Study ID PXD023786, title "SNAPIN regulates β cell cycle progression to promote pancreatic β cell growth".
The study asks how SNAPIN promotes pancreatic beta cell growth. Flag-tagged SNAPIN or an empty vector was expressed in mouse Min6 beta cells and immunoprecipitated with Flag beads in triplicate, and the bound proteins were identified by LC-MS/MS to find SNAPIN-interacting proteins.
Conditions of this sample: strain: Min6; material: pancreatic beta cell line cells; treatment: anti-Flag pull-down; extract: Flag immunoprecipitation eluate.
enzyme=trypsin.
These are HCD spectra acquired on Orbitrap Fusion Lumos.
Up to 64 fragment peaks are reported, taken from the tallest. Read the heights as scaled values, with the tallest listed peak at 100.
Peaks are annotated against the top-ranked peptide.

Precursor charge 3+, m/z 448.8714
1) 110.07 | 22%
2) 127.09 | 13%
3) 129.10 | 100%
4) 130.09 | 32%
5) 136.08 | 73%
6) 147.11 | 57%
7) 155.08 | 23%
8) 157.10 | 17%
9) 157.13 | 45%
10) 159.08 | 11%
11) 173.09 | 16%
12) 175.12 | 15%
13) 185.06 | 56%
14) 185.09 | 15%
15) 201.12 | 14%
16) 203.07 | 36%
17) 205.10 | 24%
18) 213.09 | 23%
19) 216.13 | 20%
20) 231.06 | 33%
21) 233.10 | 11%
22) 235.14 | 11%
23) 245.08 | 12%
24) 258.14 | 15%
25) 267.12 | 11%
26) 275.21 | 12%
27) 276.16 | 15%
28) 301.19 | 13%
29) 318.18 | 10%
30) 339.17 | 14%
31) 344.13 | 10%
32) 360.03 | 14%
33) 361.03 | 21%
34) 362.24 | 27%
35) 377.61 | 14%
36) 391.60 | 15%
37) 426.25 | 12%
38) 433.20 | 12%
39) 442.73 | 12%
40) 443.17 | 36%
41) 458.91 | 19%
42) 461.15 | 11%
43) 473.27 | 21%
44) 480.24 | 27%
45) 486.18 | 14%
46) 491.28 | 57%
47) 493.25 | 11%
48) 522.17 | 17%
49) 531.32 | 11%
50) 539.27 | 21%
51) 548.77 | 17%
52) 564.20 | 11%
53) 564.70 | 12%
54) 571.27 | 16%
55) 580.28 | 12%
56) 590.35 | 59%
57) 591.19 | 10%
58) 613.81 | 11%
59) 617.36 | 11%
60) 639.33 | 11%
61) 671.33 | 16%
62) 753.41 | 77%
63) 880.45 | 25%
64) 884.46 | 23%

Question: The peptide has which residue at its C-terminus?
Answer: Lysine, written K.

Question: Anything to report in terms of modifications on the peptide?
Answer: None.

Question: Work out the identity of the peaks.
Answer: 129.10 [y1-H2O], 130.09 [y1-NH3], 136.08 [immonium Y], 147.11 [y1], 203.07 [a2], 231.06 [b2], 275.21 [y2], 362.24 [y3], 442.73 [y7++], 461.15 [b4], 473.27 [y4-H2O], 491.28 [y4], 493.25 [y8++], 548.77 [y9-H2O++], 590.35 [y5], 753.41 [y6], 884.46 [y7]

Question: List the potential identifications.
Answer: DDETMYVESKK (high)

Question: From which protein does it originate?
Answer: Actin-related protein 2/3 complex subunit 2 (Arpc2, Q9CVB6), residues 148 to 158.

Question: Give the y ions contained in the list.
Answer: y1, y2, y3, y4, y5, y6, y7 and y8.

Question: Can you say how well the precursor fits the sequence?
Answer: The error is +0.6 ppm, given a calculated m/z of 448.8711.